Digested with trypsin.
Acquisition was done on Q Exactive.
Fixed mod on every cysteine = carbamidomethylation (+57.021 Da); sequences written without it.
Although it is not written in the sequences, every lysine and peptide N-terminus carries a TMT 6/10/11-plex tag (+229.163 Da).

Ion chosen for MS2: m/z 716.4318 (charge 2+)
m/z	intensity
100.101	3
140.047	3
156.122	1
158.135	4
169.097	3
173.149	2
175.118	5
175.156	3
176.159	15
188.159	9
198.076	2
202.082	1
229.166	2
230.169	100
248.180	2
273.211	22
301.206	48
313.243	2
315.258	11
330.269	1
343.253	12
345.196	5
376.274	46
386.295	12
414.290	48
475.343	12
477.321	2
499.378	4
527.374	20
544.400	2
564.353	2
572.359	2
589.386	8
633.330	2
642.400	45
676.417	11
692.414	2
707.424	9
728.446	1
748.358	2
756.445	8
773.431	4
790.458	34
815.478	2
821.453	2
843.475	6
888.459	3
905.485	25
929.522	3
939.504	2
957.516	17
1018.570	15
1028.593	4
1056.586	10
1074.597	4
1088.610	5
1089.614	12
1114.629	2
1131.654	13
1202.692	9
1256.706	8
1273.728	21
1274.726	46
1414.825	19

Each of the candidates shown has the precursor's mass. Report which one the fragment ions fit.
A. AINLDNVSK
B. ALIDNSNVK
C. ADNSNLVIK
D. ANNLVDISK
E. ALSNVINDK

B

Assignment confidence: very strong, 99%
Explained peaks: 230.169 tag ion, 414.290 b2, 301.206 b1, 376.274 y1, 642.400 b4, 790.458 y5, 905.485 y6, 273.211 a1, 527.374 b3, 957.516 b7, 1018.570 y7, 1131.654 y8, 475.343 y2, 386.295 a2, 676.417 y4, 1056.586 b8, 707.424 prec-H2O++, 589.386 y3, 756.445 b5, 843.475 b6, 499.378 a3, 773.431 y5-NH3, 1028.593 a8, 888.459 y6-NH3, 929.522 a7, 815.478 a6, 572.359 y3-NH3, 939.504 b7-H2O, 1114.629 y8-NH3, 728.446 a5, 202.082 NS internal